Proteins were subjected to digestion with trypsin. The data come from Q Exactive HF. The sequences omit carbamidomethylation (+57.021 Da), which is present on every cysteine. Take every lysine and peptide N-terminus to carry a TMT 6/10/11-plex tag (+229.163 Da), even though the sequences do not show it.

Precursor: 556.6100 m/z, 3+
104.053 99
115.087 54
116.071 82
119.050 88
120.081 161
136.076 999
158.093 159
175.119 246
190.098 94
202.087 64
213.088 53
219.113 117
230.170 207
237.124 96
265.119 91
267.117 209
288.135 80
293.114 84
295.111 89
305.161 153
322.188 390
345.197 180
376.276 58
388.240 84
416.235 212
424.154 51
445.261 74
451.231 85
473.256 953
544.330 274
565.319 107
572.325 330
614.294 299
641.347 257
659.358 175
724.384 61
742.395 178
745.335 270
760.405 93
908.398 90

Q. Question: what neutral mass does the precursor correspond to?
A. The calculation (m/z − 1.00728) × 3 returns 1666.808 Da.

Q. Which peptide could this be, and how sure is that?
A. DAGVSTYMYEFR (prob. 90%)

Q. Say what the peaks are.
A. {"y1+ +R": 175.12, "y2+ +F": 322.19, "y3+ +E": 451.23, "y4+ +Y": 614.29, "y5+ +M": 745.34, "y6+ +Y": 908.40, "b1+ +D": 345.20, "b2+ +A": 416.24, "b3+ +G": 473.26, "b4+ +V": 572.33, "b5+ +S": 659.36, "b6+ +T": 760.41, "y1-NH3+": 158.09, "y2-NH3+": 305.16, "b5-H2O+": 641.35, "b6-H2O+": 742.40, "a2+": 388.24, "a3+": 445.26, "a4+": 544.33, "int. TY-CO": 237.12, "int. TY": 265.12, "int. YM-CO": 267.12, "int. YE": 293.11, "int. YM": 295.11, "int. MYE": 424.15, "Imm-M": 104.05, "Imm-F": 120.08, "Imm-Y": 136.08, "intact tag": 230.17}

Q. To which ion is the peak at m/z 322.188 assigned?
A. mz=322.188; ion=y2+; description=the last 2 residues (FR), charge 1+

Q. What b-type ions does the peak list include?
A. b1, b2, b3, b4, b5 and b6.